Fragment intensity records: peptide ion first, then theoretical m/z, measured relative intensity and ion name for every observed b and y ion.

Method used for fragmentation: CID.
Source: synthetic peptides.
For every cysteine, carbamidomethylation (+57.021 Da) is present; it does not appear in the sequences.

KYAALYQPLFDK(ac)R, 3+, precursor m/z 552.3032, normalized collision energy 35
292.166[140] "b2"
304.164[50] "y4 2+"
345.224[70] "y2"
355.697[110] "b6 2+"
363.203[30] "b3"
409.232[999] "y6 2+"
419.727[420] "b7 2+"
434.240[40] "b4"
460.251[180] "y3"
468.253[100] "b8 2+"
473.261[100] "y7 2+"
524.795[320] "b9 2+"
547.324[110] "b5"
598.329[150] "b10 2+"
607.320[609] "y4"
611.335[10] "y9 2+"
646.854[10] "y10 2+"
655.843[30] "b11 2+"
682.372[10] "y11 2+"
710.387[260] "b6"
720.404[50] "y5"
740.895[20] "b12 2+"
763.904[30] "y12 2+"
817.457[839] "y6"
838.446[490] "b7"
1048.583[30] "b9"

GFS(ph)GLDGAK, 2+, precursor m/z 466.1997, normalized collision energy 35
147.113[70] "y1"
205.097[450] "b2"
218.150[10] "y2"
275.171[240] "y3"
364.155[20] "y7 2+"
372.096[410] "b3"
390.198[270] "y4"
429.117[20] "b4"
437.689[220] "y8 2+"
503.282[90] "y5"
542.201[70] "b5"
560.304[589] "y6"
657.228[110] "b6"
714.249[40] "b7"
727.302[999] "y7"
785.287[100] "b8"

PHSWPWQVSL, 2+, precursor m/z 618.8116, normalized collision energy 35
219.134[290] "y2"
235.119[90] "b2"
303.145[10] "b5 2+"
318.202[160] "y3"
322.151[40] "b3"
396.185[50] "b6 2+"
446.261[30] "y4"
460.214[280] "b7 2+"
508.230[509] "b4"
509.748[639] "b8 2+"
553.264[999] "b9 2+"
570.285[100] "y9 2+"
605.283[150] "b5"
632.340[30] "y5"
729.393[689] "y6"
791.362[140] "b6"
915.472[30] "y7"
919.421[579] "b7"
1002.504[80] "y8"
1018.489[659] "b8"
1105.521[30] "b9"

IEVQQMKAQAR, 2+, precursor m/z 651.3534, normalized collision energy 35
243.134[100] "b2"
246.156[30] "y2"
342.202[40] "b3"
374.215[80] "y3"
416.727[30] "y7 2+"
445.252[250] "y4"
470.261[30] "b4"
480.756[70] "y8 2+"
530.290[999] "y9 2+"
573.347[200] "y5"
594.811[180] "y10 2+"
598.320[50] "b5"
704.387[260] "y6"
729.360[60] "b6"
832.446[290] "y7"
857.455[20] "b7"
928.492[50] "b8"
960.504[160] "y8"
1056.551[20] "b9"
1059.573[80] "y9"
1127.588[30] "b10"

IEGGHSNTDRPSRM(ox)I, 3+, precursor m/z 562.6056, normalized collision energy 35
243.134[80] "b2"
388.216[60] "y6 2+"
494.236[30] "b5"
534.247[30] "b10 2+"
553.275[70] "y9 2+"
596.791[110] "y10 2+"
619.323[30] "y5"
665.320[50] "y11 2+"
693.831[50] "y12 2+"
695.311[20] "b7"
704.340[10] "b13 2+"
722.341[999] "y13 2+"
775.424[10] "y6"
777.858[20] "b14 2+"
786.863[270] "y14 2+"
911.385[20] "b9"

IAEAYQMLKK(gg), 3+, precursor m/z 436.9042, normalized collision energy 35
185.128[410] "b2"
261.156[90] "y1"
314.171[200] "b3"
317.191[40] "y4 2+"
381.221[50] "y5 2+"
385.208[140] "b4"
389.251[90] "y2"
462.752[140] "y6 2+"
498.271[160] "y7 2+"
502.335[140] "y3"
548.271[80] "b5"
562.792[999] "y8 2+"
598.311[849] "y9 2+"
633.375[130] "y4"
676.330[60] "b6"
761.434[30] "y5"
807.371[20] "b7"

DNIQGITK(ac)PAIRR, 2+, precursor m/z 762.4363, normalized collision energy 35
230.077[10] "b2"
343.161[10] "b3"
498.819[10] "y8 2+"
527.330[20] "y9 2+"
528.241[10] "b5"
591.359[20] "y10 2+"
597.330[10] "b11 2+"
612.394[40] "y5"
647.901[50] "y11 2+"
704.923[999] "y12 2+"
742.373[10] "b7"
782.500[10] "y6"
883.547[20] "y7"
912.479[10] "b8"
1053.653[10] "y9"
1349.754[50] "b12"

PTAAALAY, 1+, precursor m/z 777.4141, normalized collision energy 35
270.145[50] "b3"
341.182[100] "b4"
366.202[10] "y3"
412.219[160] "b5"
508.277[50] "y5"
525.303[609] "b6"
579.314[40] "y6"
596.340[999] "b7"

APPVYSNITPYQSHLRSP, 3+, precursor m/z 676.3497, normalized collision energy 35
359.204[10] "y3"
365.218[20] "b4"
472.288[10] "y4"
528.282[30] "b5"
542.780[50] "y9 2+"
593.304[70] "y10 2+"
609.347[10] "y5"
615.314[20] "b6"
649.846[20] "y11 2+"
696.379[20] "y6"
706.868[20] "y12 2+"
750.384[110] "y13 2+"
831.915[170] "y14 2+"
842.441[20] "b8"
881.450[60] "y15 2+"
929.976[999] "y16 2+"
943.488[10] "b9"
956.489[10] "b17 2+"
1084.553[40] "y9"
1185.601[20] "y10"

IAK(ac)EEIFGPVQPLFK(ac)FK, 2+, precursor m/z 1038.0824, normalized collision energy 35
355.234[30] "b3"
464.287[80] "y3"
465.750[20] "b8 2+"
484.277[20] "b4"
611.355[60] "y4"
613.319[90] "b5"
675.384[10] "y11 2+"
726.403[180] "b6"
821.492[500] "y6"
873.472[370] "b7"
891.495[30] "b15 2+"
930.493[310] "b8"
946.022[60] "y15 2+"
949.551[160] "y7"
965.030[10] "b16 2+"
981.540[30] "y16 2+"
1126.614[180] "b10"
1145.672[500] "y9"
1202.693[999] "y10"
1254.673[320] "b11"
1349.762[509] "y11"
1351.726[40] "b12"
1462.846[90] "y12"
1464.810[70] "b13"
1591.888[50] "y13"
1611.878[110] "b14"
1720.931[20] "y14"
1781.984[110] "b15"
1929.052[30] "b16"

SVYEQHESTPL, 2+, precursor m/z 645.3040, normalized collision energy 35
229.155[629] "y2"
330.202[90] "y3"
350.171[30] "b3"
417.234[10] "y4"
479.214[20] "b4"
531.230[20] "b9 2+"
552.254[300] "y9 2+"
579.757[50] "b10 2+"
601.788[10] "y10 2+"
607.272[10] "b5"
683.336[30] "y6"
744.331[10] "b6"
811.394[30] "y7"
873.374[30] "b7"
940.437[50] "y8"
960.406[140] "b8"
1061.453[999] "b9"
1103.500[80] "y9"

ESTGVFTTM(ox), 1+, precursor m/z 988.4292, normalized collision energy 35
368.149[274] "y3"
375.151[14] "b4"
474.219[82] "b5"
515.217[999] "y4"
614.285[82] "y5"
621.288[315] "b6"
671.307[233] "y6"
722.336[287] "b7"
772.355[616] "y7"
823.383[410] "b8"
859.387[41] "y8"

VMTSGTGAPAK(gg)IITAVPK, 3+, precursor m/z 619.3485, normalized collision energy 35
231.116[110] "b2"
244.166[120] "y2"
332.164[40] "b3"
343.234[40] "y3"
414.271[40] "y4"
419.196[10] "b4"
476.217[10] "b5"
492.316[60] "y8 2+"
515.319[120] "y5"
527.835[10] "y9 2+"
558.279[20] "b11 2+"
576.361[250] "y10 2+"
577.265[40] "b6"
611.880[10] "y11 2+"
628.403[140] "y6"
640.390[100] "y12 2+"
671.363[20] "b13 2+"
690.914[100] "y13 2+"
705.324[30] "b8"
719.425[120] "y14 2+"
721.887[10] "b14 2+"
741.487[140] "y7"
757.406[20] "b15 2+"
762.941[150] "y15 2+"
806.940[30] "b16 2+"
813.465[999] "y16 2+"
855.466[50] "b17 2+"
873.413[10] "b10"
878.985[100] "y17 2+"
1151.715[10] "y10"